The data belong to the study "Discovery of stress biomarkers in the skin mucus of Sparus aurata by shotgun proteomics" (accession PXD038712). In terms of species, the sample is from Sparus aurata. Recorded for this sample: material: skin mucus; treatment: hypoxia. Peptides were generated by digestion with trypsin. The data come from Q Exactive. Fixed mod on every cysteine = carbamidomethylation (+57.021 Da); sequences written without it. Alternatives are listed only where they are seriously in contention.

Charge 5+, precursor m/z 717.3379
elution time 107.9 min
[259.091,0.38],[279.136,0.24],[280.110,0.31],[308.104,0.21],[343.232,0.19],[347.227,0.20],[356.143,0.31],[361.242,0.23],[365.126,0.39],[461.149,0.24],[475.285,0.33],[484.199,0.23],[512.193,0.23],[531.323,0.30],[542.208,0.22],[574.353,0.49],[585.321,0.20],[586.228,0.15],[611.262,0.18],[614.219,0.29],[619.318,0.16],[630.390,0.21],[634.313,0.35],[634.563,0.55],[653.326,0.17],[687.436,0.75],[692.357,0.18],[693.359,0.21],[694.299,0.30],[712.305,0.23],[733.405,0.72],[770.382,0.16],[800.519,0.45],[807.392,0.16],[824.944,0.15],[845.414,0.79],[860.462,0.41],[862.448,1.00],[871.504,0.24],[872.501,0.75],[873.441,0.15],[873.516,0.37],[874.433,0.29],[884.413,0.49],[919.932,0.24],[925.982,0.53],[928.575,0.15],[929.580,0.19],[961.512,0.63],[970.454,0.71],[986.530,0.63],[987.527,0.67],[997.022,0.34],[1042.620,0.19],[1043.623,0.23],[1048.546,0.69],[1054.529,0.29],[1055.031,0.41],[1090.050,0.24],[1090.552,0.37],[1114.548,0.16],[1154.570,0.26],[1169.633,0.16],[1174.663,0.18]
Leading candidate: CFGFVTYSSPEEADAAMAARPHTVDGNAVEVKR, probability 0.99
Formula: C154H236N44O51S2
Precursor error: -3.8 ppm
Matched intensity: 33%
Bond coverage: 16 of 32
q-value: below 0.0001
Protein match: Heteroous nuclear ribonucleoprotein A0 (HNRNPA0, A0A671YDI5)
Location: 48-80
Taxon: Sparus aurata
Measured neutral mass: 3581.653 Da
Ions assigned: y4 = 531.323, y5 = 630.390, y15^2+ = 824.944, y16^2+ = 860.462, y17^2+ = 925.982, y19^2+ = 997.022, y20^2+ = 1054.529, y21^2+ = 1090.050, y22^2+ = 1154.570, y24^3+ = 845.414, y25^3+ = 874.433, b2 = 308.104, b3 = 365.126, b4 = 512.193, b5 = 611.262, b6 = 712.305, b6-H2O = 694.299, a2 = 280.110, a4 = 484.199, int(PEE) = 356.143, int(PEEAD) = 542.208, y20^2+ M+1 = 1055.031, y21^2+ M+1 = 1090.552
Probable co-eluting peptide: VGGMTKPTTLISVEGDTVTLK (3+), giving y3 = 361.242, y7 = 733.405, y8 = 862.448, b9 = 873.441, y9 = 961.512, b10 = 986.530, y10 = 1048.546